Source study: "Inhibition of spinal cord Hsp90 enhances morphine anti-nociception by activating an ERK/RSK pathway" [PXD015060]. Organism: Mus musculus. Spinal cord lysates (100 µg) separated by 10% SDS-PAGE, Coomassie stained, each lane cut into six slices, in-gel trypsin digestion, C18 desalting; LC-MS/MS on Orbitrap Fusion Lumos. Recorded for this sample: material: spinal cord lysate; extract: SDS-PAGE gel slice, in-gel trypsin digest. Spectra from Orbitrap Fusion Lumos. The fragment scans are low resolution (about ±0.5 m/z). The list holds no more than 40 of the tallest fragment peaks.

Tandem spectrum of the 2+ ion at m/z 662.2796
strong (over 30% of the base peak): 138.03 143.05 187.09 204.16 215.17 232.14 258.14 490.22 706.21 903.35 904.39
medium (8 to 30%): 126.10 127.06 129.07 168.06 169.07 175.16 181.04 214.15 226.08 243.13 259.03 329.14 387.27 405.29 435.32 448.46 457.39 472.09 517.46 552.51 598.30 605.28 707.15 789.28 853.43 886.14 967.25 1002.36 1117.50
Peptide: AADVNM[Oxidation]TDEEGR (very high, 99%)
Theoretical neutral mass: 1322.5409 Da | Neutral mass: 1322.545 Da | Residues whose order the peaks leave open: none
Explained peaks: 126.10 b2-NH3, 143.05 b2, 175.16 y1, 214.15 y2-H2O, 232.14 y2, 258.14 b3, 329.14 a4, 490.22 y4, 605.28 y5, 706.21 y6, 707.15 y6 isotope, 853.43 y7, 967.25 y8